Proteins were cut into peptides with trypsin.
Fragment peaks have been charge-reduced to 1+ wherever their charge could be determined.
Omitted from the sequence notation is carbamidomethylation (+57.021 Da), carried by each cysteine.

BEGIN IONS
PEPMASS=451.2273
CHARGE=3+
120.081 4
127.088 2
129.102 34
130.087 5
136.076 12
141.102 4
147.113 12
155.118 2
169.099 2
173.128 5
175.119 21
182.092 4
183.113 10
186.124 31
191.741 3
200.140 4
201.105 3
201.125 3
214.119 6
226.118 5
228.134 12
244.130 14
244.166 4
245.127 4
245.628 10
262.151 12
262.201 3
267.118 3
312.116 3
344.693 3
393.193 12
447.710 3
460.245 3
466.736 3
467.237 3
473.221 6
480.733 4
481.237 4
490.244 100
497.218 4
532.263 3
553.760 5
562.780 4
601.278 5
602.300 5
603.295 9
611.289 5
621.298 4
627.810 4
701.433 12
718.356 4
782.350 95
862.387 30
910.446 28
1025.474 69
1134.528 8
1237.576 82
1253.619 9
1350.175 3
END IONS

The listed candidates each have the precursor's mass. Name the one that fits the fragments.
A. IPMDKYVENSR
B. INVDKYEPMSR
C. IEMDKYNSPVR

B: INVDKYEPMSR.

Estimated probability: 99%
Peak annotations:
136.076: Imm-Y
175.119: y1
186.124: NV-CO internal
200.140: a2
214.119: NV internal
228.134: b2
244.130: DK internal
245.127: y2-NH3
245.628: y4²⁺
262.151: y2
393.193: y3
473.221: y4-NH3
490.244: y4
562.780: y9²⁺
601.278: y5-H2O
611.289: y10-NH3²⁺
782.350: y6
910.446: y7
1025.474: y8